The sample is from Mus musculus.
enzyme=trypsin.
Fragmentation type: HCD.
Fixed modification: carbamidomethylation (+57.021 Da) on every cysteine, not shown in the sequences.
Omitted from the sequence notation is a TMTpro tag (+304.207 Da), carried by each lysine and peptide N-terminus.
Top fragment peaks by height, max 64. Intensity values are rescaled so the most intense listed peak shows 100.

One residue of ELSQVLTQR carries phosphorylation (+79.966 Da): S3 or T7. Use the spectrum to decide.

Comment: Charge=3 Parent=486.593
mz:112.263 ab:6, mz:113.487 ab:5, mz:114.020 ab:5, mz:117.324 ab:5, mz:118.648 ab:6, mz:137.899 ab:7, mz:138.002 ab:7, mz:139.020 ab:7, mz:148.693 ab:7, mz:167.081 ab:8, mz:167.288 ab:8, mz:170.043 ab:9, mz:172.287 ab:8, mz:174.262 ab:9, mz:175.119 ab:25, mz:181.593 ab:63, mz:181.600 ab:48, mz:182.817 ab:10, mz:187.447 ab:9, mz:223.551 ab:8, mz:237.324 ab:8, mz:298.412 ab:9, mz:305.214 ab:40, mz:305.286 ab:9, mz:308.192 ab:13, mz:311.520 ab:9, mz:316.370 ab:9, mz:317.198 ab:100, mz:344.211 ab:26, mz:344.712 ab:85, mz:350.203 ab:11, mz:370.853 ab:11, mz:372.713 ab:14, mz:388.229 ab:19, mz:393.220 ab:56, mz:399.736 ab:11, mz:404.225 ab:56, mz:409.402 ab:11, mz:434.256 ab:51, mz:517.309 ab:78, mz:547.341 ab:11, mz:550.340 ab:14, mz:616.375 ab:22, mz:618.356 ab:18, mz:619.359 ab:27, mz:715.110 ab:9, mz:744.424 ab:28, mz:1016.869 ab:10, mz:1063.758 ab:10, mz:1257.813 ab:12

The site that agrees with y3 at 404.225, y4 at 517.309 and y5 at 616.375 is S3 and not T7. The modification is placed on S3, which gives ELS(+79.97)QVLTQR.

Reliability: strong, 95%
Labelled peaks: y4 = 517.309, y3 = 404.225, b1 = 434.256, tag ion = 305.214, y1 = 175.119, y5 = 616.375, b2 = 547.341